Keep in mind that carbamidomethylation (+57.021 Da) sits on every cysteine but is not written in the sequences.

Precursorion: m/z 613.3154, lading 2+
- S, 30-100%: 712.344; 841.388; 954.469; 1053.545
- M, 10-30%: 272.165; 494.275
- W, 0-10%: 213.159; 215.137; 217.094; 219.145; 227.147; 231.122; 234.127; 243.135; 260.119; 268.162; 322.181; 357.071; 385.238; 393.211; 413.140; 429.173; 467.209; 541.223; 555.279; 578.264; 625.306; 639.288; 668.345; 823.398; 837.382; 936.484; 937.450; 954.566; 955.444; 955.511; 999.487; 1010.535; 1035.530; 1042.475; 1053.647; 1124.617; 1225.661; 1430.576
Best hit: TAVLESMTAFR - secure
PTMs: none
Molecular formula: C53H88N14O17S
Monoisotopic mass: 1224.6173 Da
Mass error: -0.8 ppm
Intensity explained: 71%
Observed mass: 1224.616 Da
Residues the ladder does not order: T1-A2, T8-R11
Peak assignments:
494.275	y4
625.306	y5
712.344	y6
841.388	y7
954.469	y8
1053.545	y9
272.165	b3
385.238	b4
937.450	y8-NH3
1035.530	y9-H2O
213.159	VL internal
243.135	LE internal

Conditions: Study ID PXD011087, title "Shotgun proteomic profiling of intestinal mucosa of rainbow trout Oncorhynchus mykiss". Origin (species): Oncorhynchus mykiss. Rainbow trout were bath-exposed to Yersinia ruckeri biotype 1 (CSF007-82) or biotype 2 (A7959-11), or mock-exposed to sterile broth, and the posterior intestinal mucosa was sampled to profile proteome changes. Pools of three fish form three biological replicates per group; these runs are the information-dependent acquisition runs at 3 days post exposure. The proteins had been digested by trypsin. The mass spectrometer used for acquisition was TripleTOF 5600.